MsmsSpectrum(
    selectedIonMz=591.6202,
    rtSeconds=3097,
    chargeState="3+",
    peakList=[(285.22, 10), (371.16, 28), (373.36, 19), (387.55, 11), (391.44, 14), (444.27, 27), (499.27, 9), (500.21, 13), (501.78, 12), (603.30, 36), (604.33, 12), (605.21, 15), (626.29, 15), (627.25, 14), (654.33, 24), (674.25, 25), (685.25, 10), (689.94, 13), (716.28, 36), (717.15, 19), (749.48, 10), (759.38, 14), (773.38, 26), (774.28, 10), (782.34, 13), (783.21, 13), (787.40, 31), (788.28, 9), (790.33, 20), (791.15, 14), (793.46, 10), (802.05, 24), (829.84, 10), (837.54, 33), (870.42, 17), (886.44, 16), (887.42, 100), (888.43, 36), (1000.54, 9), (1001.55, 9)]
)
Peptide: VAGNFHFIPGQSFHQS (prob. 0.99)
Modified residues: none
Molecular formula: C82H113N23O22
Calculated monoisotopic mass: 1771.8431 Da
Mass error: -2.4 ppm
Matched intensity: 47%
Bonds covered: 9 of 15
Measured neutral mass: 1771.839 Da
Fragment assignments: y3 = 371.16, y4-H2O = 500.21, y5 = 605.21, b6 = 626.29, y12 2+ = 716.28, b7 or y13 2+ = 773.38, y7 = 790.33, y14 2+ = 802.05, y15 2+ = 837.54, b8 = 886.44, y8 = 887.42, y8 isotope = 888.43, y9 = 1000.54

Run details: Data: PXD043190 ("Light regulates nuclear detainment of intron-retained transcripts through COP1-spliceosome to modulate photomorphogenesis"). The sample derives from Arabidopsis thaliana. Immunoprecipitation of tagged DCS proteins, on-bead Lys-C/trypsin digestion, StageTip cleanup; Easy-nLC 1200 with a 35 cm C18 column, 75 min gradient; Orbitrap Eclipse DDA with HCD fragmentation and ion-trap MS2. Experimental condition: genotype: DCS6 overexpression (YFP tag); treatment: immunoprecipitation bait DCS6 (YFP tag). Protein cleavage by trypsin. The peptide ions were fragmented by HCD. MS2 resolution: low (0.5 m/z tolerance).